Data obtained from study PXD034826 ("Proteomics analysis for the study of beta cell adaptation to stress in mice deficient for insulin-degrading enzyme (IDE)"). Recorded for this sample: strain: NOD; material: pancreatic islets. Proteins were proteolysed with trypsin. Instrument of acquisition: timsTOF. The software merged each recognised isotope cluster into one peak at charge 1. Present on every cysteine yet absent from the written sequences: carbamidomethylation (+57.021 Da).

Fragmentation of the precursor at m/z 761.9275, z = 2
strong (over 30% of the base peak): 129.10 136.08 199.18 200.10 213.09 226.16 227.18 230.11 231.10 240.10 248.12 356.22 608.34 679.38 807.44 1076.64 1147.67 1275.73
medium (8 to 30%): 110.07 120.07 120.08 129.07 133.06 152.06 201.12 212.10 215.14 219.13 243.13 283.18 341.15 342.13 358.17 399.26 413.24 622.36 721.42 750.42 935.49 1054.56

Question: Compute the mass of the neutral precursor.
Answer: 1521.840 Da [(m/z − 1.00728) × 2].

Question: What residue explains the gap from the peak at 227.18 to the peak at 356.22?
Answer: The difference is 129.04, which corresponds to glutamate (E), residue mass 129.04.

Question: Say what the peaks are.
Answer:
- y1 +T, 120.07
- y2 +Q, 248.12
- y10, 1054.56
- b2 +LL, 227.18
- b3 +E, 356.22
- b10, 1076.64
- b11 +A, 1147.67
- b12 +Q, 1275.73
- y2-18, 230.11
- y2-17, 231.10
- y3-18, 358.17
- a2, 199.18
- internal AQ, 200.10
- internal LE-28, 215.14
- internal PK, 226.16
- internal LE, 243.13
- internal GPK, 283.18
- internal LELG, 413.24
- internal PKPEVA, 622.36

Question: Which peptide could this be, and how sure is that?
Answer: LLELGPKPEVAQQT
Match probability: 99%